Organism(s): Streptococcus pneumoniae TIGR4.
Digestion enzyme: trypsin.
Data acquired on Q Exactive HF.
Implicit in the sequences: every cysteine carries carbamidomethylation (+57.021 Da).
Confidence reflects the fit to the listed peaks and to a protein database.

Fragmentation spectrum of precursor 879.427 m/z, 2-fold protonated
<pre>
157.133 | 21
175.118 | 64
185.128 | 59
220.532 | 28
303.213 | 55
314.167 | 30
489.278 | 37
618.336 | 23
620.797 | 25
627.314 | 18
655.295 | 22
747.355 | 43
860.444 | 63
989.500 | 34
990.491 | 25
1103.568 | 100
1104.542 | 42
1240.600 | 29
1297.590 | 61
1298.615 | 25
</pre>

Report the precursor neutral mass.
1756.839 Da, which is the difference m/z − 1.00728 multiplied by 2.

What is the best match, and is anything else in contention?
LAEFGHNELEEGEKR
Probability: 99%
Competing matches: -

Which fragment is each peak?
| m/z | ion |
|---|---|
| 157.133 | a2 |
| 175.118 | y1 |
| 185.128 | b2 |
| 303.213 | y2 |
| 314.167 | b3 |
| 489.278 | y4 |
| 620.797 | y10²⁺ |
| 655.295 | b12-NH3²⁺ |
| 747.355 | y6 |
| 860.444 | y7 |
| 989.500 | y8 |
| 1240.600 | y10 |
| 1297.590 | y11 |

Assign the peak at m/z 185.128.
m/z 185.128 = b2; the first 2 residues (LA), charge 1+.

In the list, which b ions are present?
b2 and b3.